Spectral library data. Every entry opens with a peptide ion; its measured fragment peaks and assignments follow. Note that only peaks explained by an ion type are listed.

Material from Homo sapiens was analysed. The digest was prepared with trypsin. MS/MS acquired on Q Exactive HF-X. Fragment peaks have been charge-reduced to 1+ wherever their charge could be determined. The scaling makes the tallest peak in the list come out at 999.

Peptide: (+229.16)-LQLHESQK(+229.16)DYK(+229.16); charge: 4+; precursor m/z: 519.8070
110.0716	999	imm(H)
136.0762	213	imm(Y)
230.1711	527	whole tag
343.2552	241	b1+
376.2768	184	y1+
471.3145	811	b2+
539.3414	241	y2+
556.4037	170	a3+
584.3986	607	b3+
654.3680	87	y3+
693.4634	287	a4+
721.4586	180	b4+
1226.7194	531	y6+
1337.7531	81	y7-H2O+
1355.7618	365	y7+
1492.8229	85	y8+
Match probability: 99%

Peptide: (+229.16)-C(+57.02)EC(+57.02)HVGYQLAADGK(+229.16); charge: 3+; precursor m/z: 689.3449
101.0712	144	imm(Q)
110.0715	679	imm(H)
136.0761	105	imm(Y)
230.1710	843	whole tag
376.2769	537	y1+
433.2985	568	y2+
519.2452	132	b2+
548.3259	147	y3+
619.3640	245	y4+
651.2811	102	a3+
679.2759	420	b3+
788.3397	954	a4+
803.4844	118	y6+
816.3348	999	b4+
887.4083	147	a5+
913.5397	78	y7-H2O+
915.4037	267	b5+
972.4252	594	b6+
1107.4941	271	a7+
1135.4894	172	b7+
1263.5475	228	b8+
Match probability: 99%

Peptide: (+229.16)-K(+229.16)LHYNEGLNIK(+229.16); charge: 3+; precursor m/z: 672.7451
110.0715	292	imm(H)
136.0760	84	imm(Y)
230.1709	999	whole tag
376.2766	487	y1+
489.3611	155	y2+
559.4344	150	a1+
587.4297	335	b1+
603.4046	240	y3+
700.5138	246	b2+
773.5105	212	y5+
809.5781	558	a3+
837.5731	767	b3+
902.5524	84	y6+
972.6431	244	a4+
1000.6368	222	b4+
1016.5967	127	y7+
1086.6836	98	a5+
1114.6791	382	b5+
1179.6602	91	y8+
1215.7291	143	a6+
1243.7231	227	b6+
1300.7443	342	b7+
1385.8354	113	a8+
1413.8278	97	b8+
1527.8715	267	b9+
Match probability: 99%